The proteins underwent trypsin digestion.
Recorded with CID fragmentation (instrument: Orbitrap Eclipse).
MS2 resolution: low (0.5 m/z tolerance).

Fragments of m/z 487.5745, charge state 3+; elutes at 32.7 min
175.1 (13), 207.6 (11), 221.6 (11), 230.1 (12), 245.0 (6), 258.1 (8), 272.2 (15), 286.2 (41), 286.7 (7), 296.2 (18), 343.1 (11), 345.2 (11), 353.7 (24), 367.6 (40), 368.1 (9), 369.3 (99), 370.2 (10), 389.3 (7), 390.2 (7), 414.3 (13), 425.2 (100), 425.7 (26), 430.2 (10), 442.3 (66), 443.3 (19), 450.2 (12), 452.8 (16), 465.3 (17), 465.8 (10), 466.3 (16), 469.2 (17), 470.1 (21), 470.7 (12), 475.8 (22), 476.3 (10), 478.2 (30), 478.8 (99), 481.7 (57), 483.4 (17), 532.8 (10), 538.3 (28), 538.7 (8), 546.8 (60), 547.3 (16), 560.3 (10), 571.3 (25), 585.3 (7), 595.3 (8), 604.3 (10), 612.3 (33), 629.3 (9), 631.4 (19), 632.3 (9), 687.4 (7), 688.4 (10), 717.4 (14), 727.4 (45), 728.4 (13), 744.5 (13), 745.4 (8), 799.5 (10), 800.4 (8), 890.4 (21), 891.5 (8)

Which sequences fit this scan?
[TMTpro]-HEYDENPPR [99%]

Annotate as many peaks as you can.
y1+	175.1
b1++	221.6
y2+	272.2
b2++	286.2
b3++	367.6
y3+	369.3
y3+ isotope	370.2
a1+	414.3
b4++	425.2
b1+	442.3
b1+ isotope	443.3
precursor-H2O+++	481.7
y4+	483.4
b6++	546.8
b2+	571.3
y5+	612.3
y6+	727.4
y6+ isotope	728.4
y7+	890.4
y7+ isotope	891.5

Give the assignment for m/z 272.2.
m/z 272.2 is labelled y2+, which refers to the last 2 residues (PR), charge 1+.

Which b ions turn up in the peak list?
b1, b2, b3, b4 and b6.

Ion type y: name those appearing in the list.
y1, y2, y3, y4, y5, y6 and y7.